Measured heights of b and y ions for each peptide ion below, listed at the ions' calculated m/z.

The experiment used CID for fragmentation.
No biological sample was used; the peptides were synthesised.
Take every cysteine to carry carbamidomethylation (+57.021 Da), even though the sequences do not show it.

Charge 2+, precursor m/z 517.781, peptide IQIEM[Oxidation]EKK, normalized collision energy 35
147.113 1 y1
242.150 39 b2
275.208 21 y2
276.147 3 y4^2
355.234 5 b3
397.210 2 y6^2
404.250 2 y3
461.239 17 y7^2
484.277 6 b4
551.286 7 y4
631.312 1 b5
680.328 24 y5
760.355 24 b6
793.412 100 y6
888.450 9 b7
921.471 3 y7

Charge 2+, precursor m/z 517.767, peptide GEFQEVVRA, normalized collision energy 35
187.071 3 b2
246.156 19 y2
334.140 5 b3
345.224 16 y3
351.201 1 y6^2
424.735 37 y7^2
444.293 12 y4
462.198 5 b4
473.243 100 b8^2
489.256 3 y8^2
573.336 15 y5
591.241 7 b5
690.309 9 b6
701.394 10 y6
789.378 17 b7
848.462 6 y7

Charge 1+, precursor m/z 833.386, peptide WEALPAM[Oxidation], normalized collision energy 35
237.090 1 y2
316.129 3 b2
334.143 100 y3
387.166 4 b3
447.227 10 y4
500.250 7 b4
518.264 6 y5
597.303 2 b5
647.307 2 y6
668.340 14 b6

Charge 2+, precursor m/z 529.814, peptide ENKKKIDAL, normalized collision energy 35
203.139 15 y2
244.093 20 b2
280.176 3 y5^2
314.692 3 b5^2
318.166 3 y3
344.224 3 y6^2
371.235 7 b6^2
372.188 10 b3
408.271 17 y7^2
428.748 20 b7^2
431.250 3 y4
464.267 100 b8^2
465.293 32 y8^2
500.283 31 b4
559.345 14 y5
687.440 20 y6
741.462 8 b6
815.535 7 y7
856.489 25 b7
929.578 2 y8

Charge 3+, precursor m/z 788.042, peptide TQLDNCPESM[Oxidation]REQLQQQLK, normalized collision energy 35
230.114 3 b2
343.198 2 b3
458.225 2 b4
572.267 3 b5
585.833 2 y9^2
644.373 1 y5
659.351 2 y10^2
674.785 1 b11^2
702.867 3 y11^2
732.298 3 b6
739.306 1 b12^2
757.457 2 y6
767.388 7 y12^2
815.914 29 y13^2
895.930 12 y14^2
952.951 19 y15^2
1010.465 38 y16^2
1067.007 100 y17^2

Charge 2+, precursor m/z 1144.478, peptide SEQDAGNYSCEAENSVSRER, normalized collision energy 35
531.205 1 b5
547.295 2 y4
588.226 2 b6
712.315 2 y12^2
733.395 2 y6
793.847 2 y13^2
847.438 9 y7
850.868 1 y14^2
865.332 2 b8
879.379 3 y15^2
914.898 100 y16^2
952.364 1 b9
972.411 4 y17^2
1036.440 11 y18^2
1047.518 12 y9
1100.962 10 y19^2
1112.395 8 b10
1423.623 2 y12
1441.517 2 b13

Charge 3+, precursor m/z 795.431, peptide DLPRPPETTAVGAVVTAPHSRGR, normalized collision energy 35
482.272 18 b4
589.314 9 b11^2
617.825 18 b12^2
653.871 45 y13^2
702.878 18 b14^2
709.385 36 y6
752.412 27 b15^2
780.422 91 y7
881.470 18 y8
903.484 18 y18^2
952.011 100 y19^2
980.538 9 y9
1077.077 9 b21^2
1078.553 18 b10
1105.587 9 b22^2
1305.680 9 b13

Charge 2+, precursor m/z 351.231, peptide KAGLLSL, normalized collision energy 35
132.102 31 y1
200.139 3 b2
219.134 66 y2
242.168 1 b5^2
285.684 6 b6^2
332.218 16 y3
370.245 23 b4
483.329 93 b5
502.324 5 y5
570.361 100 b6

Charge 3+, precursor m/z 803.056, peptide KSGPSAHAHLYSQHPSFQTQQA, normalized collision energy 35
437.220 3 b9^2
447.220 2 y4
493.762 8 b10^2
528.278 2 b6
575.278 8 y5
586.278 2 y10^2
618.810 3 b12^2
629.794 3 y11^2
665.337 5 b7
682.839 11 b13^2
711.326 2 y12^2
722.347 8 y6
736.374 31 b8
751.368 46 b14^2
767.868 46 y13^2
836.397 3 y14^2
843.411 3 b16^2
873.433 5 b9
906.432 11 y8
916.945 17 b17^2
940.445 2 y16^2
975.964 2 y17^2
980.974 46 b18^2
986.517 3 b10
1019.480 2 y18^2
1031.498 26 b19^2
1043.490 5 y9
1095.527 100 b20^2
1096.517 23 y20^2
1140.033 23 y21^2
1258.581 3 y11

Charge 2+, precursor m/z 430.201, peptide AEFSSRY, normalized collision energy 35
182.081 7 y1
201.087 44 b2
330.161 11 y5^2
338.182 2 y2
339.664 3 b6^2
348.155 13 b3
394.682 1 y6^2
425.214 5 y3
512.246 28 y4
659.315 100 y5
678.321 12 b6

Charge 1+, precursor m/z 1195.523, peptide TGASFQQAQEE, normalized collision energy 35
592.273 5 b6
604.257 14 y5
720.331 15 b7
732.316 12 y6
791.368 29 b8
879.384 7 y7
919.427 42 b9
966.416 8 y8
1037.453 5 y9
1048.469 100 b10
1094.475 2 y10

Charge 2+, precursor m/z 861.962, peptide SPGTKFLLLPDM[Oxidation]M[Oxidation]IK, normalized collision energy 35
343.161 3 b4
471.256 9 b5
554.268 24 y4
618.325 6 b6
669.295 6 y5
731.409 27 b7
732.367 15 b13^2
741.409 9 y12^2
766.347 100 y6
769.920 27 y13^2
788.909 6 b14^2
818.446 9 y14^2
844.493 79 b8
879.431 36 y7
957.577 94 b9
992.516 30 y8
1105.600 21 y9
1169.656 21 b11
1252.668 21 y10

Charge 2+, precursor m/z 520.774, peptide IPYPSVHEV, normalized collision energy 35
211.144 11 b2
242.132 3 y4^2
247.129 2 y2
334.174 5 y6^2
374.207 14 b3
384.188 4 y3
397.713 8 b7^2
415.706 34 y7^2
462.235 45 b8^2
464.232 100 y8^2
471.260 27 b4
570.288 5 y5
657.361 3 b6
667.341 70 y6
794.420 15 b7
830.404 26 y7
923.462 2 b8
927.457 8 y8

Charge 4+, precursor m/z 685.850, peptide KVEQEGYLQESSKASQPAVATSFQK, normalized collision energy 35
390.716 2 y7^2
422.240 4 y3
474.245 2 b8^2
474.761 25 y9^2
485.272 2 b4
502.919 3 b13^3
509.272 8 y4
526.598 4 b14^3
538.275 5 b9^2
555.609 3 b15^3
555.953 3 y16^3
582.306 1 y11^2
598.639 9 y17^3
602.796 9 b10^2
610.320 15 y5
614.314 1 b5
630.646 22 b17^3
646.312 5 b11^2
654.325 39 b18^3
671.336 2 b6
681.357 4 y6
711.027 15 b20^3
744.710 6 b21^3
753.875 3 b13^2
768.904 7 y15^2
773.720 2 b22^3
780.425 32 y7
789.394 8 b14^2
833.426 10 y16^2
834.399 9 b7
838.410 2 y23^3
851.462 3 y8
865.429 4 b24^3
896.939 100 b16^2
947.483 4 b8
948.515 15 y9
980.984 30 b18^2
1030.518 4 b19^2
1075.542 1 b9